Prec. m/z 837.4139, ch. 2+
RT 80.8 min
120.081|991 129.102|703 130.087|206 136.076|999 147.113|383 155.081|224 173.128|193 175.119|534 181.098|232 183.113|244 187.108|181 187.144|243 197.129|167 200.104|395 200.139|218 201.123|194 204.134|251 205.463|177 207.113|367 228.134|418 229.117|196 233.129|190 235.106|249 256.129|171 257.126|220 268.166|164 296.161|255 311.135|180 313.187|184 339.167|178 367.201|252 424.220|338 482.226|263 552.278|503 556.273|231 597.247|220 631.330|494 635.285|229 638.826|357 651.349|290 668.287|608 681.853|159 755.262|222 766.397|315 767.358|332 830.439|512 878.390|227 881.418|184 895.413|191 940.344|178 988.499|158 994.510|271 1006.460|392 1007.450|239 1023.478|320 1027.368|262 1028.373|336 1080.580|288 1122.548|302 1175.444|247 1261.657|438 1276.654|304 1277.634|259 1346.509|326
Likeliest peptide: (pyro)-ELAQQVQQVADDYGK
Estimated probability: 75%
What each peak is:
120.081|991(?) 129.102|703(y1-H2O) 130.087|206(y1-NH3) 136.076|999(Y immonium) 147.113|383(y1) 155.081|224(?) 173.128|193(?) 175.119|534(?) 181.098|232(?) 183.113|244(?) 187.108|181(y2-NH3) 187.144|243(?) 197.129|167(a2) 200.104|395(?) 200.139|218(?) 201.123|194(?) 204.134|251(y2) 205.463|177(?) 207.113|367(b2-H2O) 228.134|418(?) 229.117|196(?) 233.129|190(?) 235.106|249(?) 256.129|171(?) 257.126|220(?) 268.166|164(a3) 296.161|255(b3) 311.135|180(?) 313.187|184(int(LAQ)) 339.167|178(?) 367.201|252(y3) 424.220|338(b4) 482.226|263(y4) 552.278|503(b5) 556.273|231(?) 597.247|220(y5) 631.330|494(?) 635.285|229(?) 638.826|357(?) 651.349|290(b6) 668.287|608(y6) 681.853|159(?) 755.262|222(?) 766.397|315(?) 767.358|332(y7) 830.439|512(?) 878.390|227(y8-NH3) 881.418|184(?) 895.413|191(y8) 940.344|178(?) 988.499|158(?) 994.510|271(?) 1006.460|392(y9-NH3) 1007.450|239(?) 1023.478|320(y9) 1027.368|262(?) 1028.373|336(?) 1080.580|288(?) 1122.548|302(y10) 1175.444|247(?) 1261.657|438(?) 1276.654|304(?) 1277.634|259(?) 1346.509|326(?)

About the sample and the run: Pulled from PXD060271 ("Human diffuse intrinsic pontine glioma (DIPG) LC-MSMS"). Biological source: Homo sapiens. Experimental condition: material: cells; extract: anti-Flag immunoprecipitation. Proteins were proteolysed with trypsin. Instrument: Q Exactive HF; fragmentation: HCD.